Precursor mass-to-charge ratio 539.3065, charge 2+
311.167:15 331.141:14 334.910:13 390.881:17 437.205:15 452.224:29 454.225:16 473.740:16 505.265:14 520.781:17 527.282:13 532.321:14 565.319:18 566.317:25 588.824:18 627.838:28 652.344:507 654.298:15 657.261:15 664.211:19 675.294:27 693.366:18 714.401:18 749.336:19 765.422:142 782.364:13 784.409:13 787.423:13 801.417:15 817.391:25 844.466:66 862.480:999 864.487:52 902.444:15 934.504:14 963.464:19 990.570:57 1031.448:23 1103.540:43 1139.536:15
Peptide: SKPISINYR [high, 99%]
PTMs: none | Monoisotopic mass: 1076.5978 Da | Error: +0.6 ppm | Bond coverage: 6 of 8 | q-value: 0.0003 | Protein: Fibronectin (FN1, P02751) | Observed mass: 1076.598 Da | Cleavage: one end was not made by the enzyme | Order not shown by the fragments: N7-R9
Labelled peaks: {"452.224": "y3", "565.319": "y4", "652.344": "y5", "765.422": "y6", "844.466": "y7-H2O", "862.480": "y7", "990.570": "y8"}

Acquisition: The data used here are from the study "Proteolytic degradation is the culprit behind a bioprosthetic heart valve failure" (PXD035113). The sample is from Homo sapiens. Peptides were generated by digestion with trypsin. MS instrument: maXis.